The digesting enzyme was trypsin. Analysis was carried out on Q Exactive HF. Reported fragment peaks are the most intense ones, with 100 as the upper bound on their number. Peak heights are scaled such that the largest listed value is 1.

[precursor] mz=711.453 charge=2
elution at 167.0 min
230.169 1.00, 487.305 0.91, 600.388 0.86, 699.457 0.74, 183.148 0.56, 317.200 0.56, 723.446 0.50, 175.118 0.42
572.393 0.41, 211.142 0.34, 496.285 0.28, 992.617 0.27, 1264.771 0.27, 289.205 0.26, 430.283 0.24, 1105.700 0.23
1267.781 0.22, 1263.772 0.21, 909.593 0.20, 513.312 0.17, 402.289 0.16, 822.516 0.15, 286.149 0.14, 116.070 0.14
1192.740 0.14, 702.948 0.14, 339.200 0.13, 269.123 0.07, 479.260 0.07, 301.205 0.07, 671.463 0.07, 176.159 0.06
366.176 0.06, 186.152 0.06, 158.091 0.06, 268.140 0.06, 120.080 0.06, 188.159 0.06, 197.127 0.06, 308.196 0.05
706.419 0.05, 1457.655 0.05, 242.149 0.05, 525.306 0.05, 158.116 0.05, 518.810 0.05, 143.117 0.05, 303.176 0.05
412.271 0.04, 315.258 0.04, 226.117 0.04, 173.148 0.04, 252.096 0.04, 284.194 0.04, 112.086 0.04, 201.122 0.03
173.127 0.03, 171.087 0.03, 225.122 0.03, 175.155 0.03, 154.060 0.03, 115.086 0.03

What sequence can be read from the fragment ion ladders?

Precursor m/z = 711.453, charge = 2+, neutral mass = 1420.891 Da.

y series, reading in from the C-terminus, initial value water plus a proton (19.018):
y1 175.118: +156.100 = R
y2 303.176: +128.058 = Q
y4 513.312: +210.136 = a gap (could be L/I + P, in either order)
y6 723.446: +210.134 = a gap (could be L/I + P, in either order)
y7 822.516: +99.070 = V
y9 992.617: +170.101 = a gap (could be A + V, or G + L/I, in either order)
y10 1105.700: +113.083 = L/I
The last y ion falls 316.20 short of MH+, which corresponds to S with the terminal +229.16

Starting from a proton (1.007), the b series reads from the N-terminus:
b1 317.200: +316.193 = S with the terminal +229.16
b2 430.283: +113.083 = L/I
b3 487.305: +57.022 = G
b4 600.388: +113.083 = L/I
b5 699.457: +99.069 = V
b7 909.593: +210.136 = a gap (could be L/I + P, in either order)

Combined: [+229.1629]-SLGLV[gap 210.136][gap 210.136]QR. These steps give only the mass of each gap. Mass does not tell L from I, so L stands for either.

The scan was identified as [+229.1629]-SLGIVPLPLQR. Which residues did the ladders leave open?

PL accounts for the 210.136 gap (calc. 210.137).
PL accounts for the 210.136 gap (calc. 210.137).
Whole peptide: calculated 1420.897 Da, measured 1420.891.

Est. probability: 0.99
Fragment annotation:
175.118 y1
303.176 y2
513.312 y4
723.446 y6
822.516 y7
992.617 y9
1105.700 y10
317.200 b1
430.283 b2
487.305 b3
600.388 b4
699.457 b5
909.593 b7
158.091 y1-NH3
286.149 y2-NH3
496.285 y4-NH3
706.419 y6-NH3
412.271 b2-H2O
289.205 a1
402.289 a2
572.393 a4
671.463 a5
183.148 internal PL-CO
197.127 internal VP
211.142 internal PL
242.149 internal LQ
284.194 internal LGI
308.196 internal PLP
339.200 internal PLQ
112.086 immonium R-NH3
230.169 cleaved tag